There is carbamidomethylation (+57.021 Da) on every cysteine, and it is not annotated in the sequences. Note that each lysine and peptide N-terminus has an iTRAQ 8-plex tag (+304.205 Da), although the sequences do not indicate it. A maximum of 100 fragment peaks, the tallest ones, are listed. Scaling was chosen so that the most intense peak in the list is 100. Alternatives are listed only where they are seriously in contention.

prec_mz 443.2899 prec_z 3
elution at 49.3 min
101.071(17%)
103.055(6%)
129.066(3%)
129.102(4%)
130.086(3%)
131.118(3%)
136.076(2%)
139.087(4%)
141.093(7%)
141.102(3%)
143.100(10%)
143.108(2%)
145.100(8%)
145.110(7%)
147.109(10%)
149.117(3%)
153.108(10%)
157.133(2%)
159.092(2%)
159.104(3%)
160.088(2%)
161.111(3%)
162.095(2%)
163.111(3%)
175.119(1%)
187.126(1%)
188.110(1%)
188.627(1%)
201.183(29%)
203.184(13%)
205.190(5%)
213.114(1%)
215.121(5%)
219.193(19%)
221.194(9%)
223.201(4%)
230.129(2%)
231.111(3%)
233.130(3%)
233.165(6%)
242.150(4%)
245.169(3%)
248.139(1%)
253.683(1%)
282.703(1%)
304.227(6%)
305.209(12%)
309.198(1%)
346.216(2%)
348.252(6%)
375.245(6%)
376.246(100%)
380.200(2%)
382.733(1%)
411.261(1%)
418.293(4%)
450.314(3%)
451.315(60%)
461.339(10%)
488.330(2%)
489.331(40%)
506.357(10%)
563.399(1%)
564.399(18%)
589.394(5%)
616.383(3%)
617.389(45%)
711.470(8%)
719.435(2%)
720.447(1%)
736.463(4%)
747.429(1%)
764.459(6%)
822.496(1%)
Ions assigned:
- internal AAV, 242.150
- y2++, 282.703
- whole tag, 305.209
- a1+, 348.252
- b1+, 376.246
- y1+, 451.315
- y2+, 564.399
- a4+, 589.394
- b4+, 617.389
- y3+, 711.470
- a5+, 736.463
- b5+, 764.459
Top hit: AAAVFIK 0.65; else GLAAFLK 0.15
Observed mass: 1326.848 Da

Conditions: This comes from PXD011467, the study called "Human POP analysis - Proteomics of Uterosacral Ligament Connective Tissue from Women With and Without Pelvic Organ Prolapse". Organism(s): Homo sapiens. Sample details: material: uterosacral ligament connective tissue. Peptides were generated by digestion with trypsin. The instrument in this experiment was Q Exactive.